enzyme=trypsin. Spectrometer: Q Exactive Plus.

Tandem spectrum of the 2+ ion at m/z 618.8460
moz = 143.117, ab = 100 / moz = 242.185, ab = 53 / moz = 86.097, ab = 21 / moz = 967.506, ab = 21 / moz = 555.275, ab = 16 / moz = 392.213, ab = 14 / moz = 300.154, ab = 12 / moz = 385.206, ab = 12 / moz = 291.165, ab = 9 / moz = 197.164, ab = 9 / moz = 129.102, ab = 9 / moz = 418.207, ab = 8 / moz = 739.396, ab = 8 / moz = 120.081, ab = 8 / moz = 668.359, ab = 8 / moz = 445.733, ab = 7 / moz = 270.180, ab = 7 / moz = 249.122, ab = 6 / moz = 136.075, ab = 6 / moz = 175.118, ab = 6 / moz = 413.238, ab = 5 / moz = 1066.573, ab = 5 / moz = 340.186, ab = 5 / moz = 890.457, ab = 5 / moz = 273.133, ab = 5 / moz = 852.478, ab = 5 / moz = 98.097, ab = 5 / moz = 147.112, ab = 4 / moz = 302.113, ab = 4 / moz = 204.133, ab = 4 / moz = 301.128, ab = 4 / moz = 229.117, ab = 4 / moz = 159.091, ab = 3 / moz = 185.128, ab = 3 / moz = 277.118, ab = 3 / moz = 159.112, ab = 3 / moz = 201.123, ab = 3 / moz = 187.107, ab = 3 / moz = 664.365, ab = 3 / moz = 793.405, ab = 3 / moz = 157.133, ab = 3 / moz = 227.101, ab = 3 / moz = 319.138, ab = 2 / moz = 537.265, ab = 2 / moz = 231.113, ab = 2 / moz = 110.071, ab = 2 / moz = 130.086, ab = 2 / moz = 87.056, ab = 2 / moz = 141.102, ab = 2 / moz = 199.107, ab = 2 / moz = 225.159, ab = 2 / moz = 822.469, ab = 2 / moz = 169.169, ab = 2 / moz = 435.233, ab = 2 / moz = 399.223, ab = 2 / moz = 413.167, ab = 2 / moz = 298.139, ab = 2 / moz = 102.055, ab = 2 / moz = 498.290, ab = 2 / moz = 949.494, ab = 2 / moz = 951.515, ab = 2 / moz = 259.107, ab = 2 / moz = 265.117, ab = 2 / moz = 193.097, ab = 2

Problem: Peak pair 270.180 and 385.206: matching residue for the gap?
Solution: For a gap of 115.026, the match is aspartate (D), with residue mass 115.027.

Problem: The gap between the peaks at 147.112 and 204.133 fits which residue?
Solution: The gap equals 57.021 and corresponds to glycine (G), which has a residue mass of 57.021.

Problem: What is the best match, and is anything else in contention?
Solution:
- [Carbamidomethyl]-LVDLAIYTSGK (probable, 85%)
- something unlisted (unlikely, 15%)

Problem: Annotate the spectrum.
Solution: 143.117 -> a1, 242.185 -> a2, 86.097 -> imm. L/I, 967.506 -> y9, 555.275 -> y5, 392.213 -> y4, 300.154 -> internal DLA, 385.206 -> b3, 291.165 -> y3, 129.102 -> y1-H2O, 739.396 -> y7, 668.359 -> y6, 270.180 -> b2, 136.075 -> imm. Y, 413.238 -> internal DLAI, 1066.573 -> y10, 852.478 -> y8, 147.112 -> y1, 204.133 -> y2, 229.117 -> internal DL, 185.128 -> internal LA, 201.123 -> internal DL-CO, 187.107 -> y2-NH3, 157.133 -> internal LA-CO, 537.265 -> y5-H2O, 130.086 -> y1-NH3, 399.223 -> internal VDLA, 498.290 -> b4, 949.494 -> y9-H2O, 265.117 -> internal YT

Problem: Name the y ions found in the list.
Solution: y1, y2, y3, y4, y5, y6, y7, y8, y9 and y10.

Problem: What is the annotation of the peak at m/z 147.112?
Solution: m/z 147.112 represents y1, namely the last residue (K), charge 1+.

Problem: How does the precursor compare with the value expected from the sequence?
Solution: Theoretical m/z 618.8454; mass error +1.0 ppm.

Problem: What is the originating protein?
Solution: Glyceraldehyde-3-phosphate dehydrogenase (GapC2, Q9M7R3), residues 324 to 334.